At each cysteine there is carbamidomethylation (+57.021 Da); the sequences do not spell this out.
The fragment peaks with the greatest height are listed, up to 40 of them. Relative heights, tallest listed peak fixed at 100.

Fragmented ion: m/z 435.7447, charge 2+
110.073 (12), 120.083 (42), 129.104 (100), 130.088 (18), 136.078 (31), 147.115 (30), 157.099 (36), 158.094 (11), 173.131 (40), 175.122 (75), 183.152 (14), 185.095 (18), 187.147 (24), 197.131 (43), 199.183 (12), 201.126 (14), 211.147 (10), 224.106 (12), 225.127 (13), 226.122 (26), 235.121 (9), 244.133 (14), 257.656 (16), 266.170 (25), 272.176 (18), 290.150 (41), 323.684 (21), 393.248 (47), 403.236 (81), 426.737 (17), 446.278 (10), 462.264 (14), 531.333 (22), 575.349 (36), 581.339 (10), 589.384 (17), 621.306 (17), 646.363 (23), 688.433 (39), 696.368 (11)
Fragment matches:
175.122 y1
290.150 y2
403.236 y3
531.333 y4
266.170 y4²⁺
646.363 y5
323.684 y5²⁺
225.127 b2
581.339 b5
696.368 b6
158.094 y1-NH3
257.656 y4-NH3²⁺
197.131 a2
426.737 parent-H2O²⁺
Putative peptide: (pyro)-QLDKLDR, 0.99
Modified residues: cyclisation to pyroglutamate on the N-terminus
Formula: C37H63N11O13
Monoisotopic mass: 869.4607 Da
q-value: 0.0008
Protein: ABC transporter ATP-binding protein (CNY62_02695, A0A1D2L7Y9)
Location: 299-305
Stretches of unproven order: Q1-L2

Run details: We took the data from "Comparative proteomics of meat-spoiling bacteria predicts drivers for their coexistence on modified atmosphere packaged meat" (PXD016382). Conditions of this sample: material: bacterial cells; medium: meat simulation medium; time: exponential growth phase. Proteolysis: trypsin. Instrument: Q Exactive HF-X (fragmentation by HCD).